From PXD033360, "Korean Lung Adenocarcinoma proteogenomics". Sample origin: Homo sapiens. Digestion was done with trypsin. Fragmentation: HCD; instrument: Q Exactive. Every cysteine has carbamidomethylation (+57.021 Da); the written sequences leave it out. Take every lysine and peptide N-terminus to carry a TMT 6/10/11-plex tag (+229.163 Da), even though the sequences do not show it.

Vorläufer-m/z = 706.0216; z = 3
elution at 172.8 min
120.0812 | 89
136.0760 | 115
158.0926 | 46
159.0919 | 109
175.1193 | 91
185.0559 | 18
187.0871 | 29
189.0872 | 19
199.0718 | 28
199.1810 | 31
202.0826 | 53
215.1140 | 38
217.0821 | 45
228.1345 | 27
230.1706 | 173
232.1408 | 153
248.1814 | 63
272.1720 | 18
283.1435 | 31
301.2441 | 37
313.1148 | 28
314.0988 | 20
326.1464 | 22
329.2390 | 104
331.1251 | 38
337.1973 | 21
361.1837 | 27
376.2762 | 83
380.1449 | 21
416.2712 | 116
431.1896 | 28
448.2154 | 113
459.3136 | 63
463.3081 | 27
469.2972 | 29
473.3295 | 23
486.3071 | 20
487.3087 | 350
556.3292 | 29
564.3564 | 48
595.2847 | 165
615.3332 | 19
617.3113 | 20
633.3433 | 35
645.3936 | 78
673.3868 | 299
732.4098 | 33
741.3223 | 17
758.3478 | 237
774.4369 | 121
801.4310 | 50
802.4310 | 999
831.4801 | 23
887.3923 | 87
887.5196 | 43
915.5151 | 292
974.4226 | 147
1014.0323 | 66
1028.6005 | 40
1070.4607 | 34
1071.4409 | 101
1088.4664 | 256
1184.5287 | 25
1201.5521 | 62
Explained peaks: y_1 +R (175.1193), y_2 +G (232.1408), y_3 +E (361.1837), y_4 +S (448.2154), y_5 +F (595.2847), y_6 +Y (758.3478), y_7 +E (887.3923), y_8 +S (974.4226), y_9 +N (1088.4664), y_10 +I (1201.5521), b_1 +V (329.2390), b_2 +S (416.2712), b_3 +A (487.3087), b_4 +W (673.3868), b_5 +E (802.4310), b_6 +L (915.5151), b_7 +I (1028.6005), y_1-NH3 (158.0926), y_2-NH3 (215.1140), y_4-NH3 (431.1896), y_6-NH3 (741.3223), y_9-H2O (1070.4607), y_9-NH3 (1071.4409), y_10-NH3 (1184.5287), b_3-H2O (469.2972), a_1 (301.2441), a_3 (459.3136), a_4 (645.3936), a_5 (774.4369), a_6 (887.5196), SE-CO internal (189.0872), SE-H2O internal (199.0718), NS internal (202.0826), SE internal (217.0821), IN internal (228.1345), NSE-H2O internal (313.1148), NSE internal (331.1251), SEY internal (380.1449), Imm-F (120.0812), Imm-Y (136.0760), Imm-W (159.0919), intact tag (230.1706)
Hits:
  VSAWELINSEYFSEGR (confidence 0.99)
Mods: only the fixed ones; Molecular formula: C93[13C]4H143N22[15N]O30; Error: -2.2 ppm; Share of listed intensity explained: 87%; Cleavages seen: 15 of 15; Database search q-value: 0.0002; Neutral mass: 2115.043 Da; Order not fixed by the main ion series: none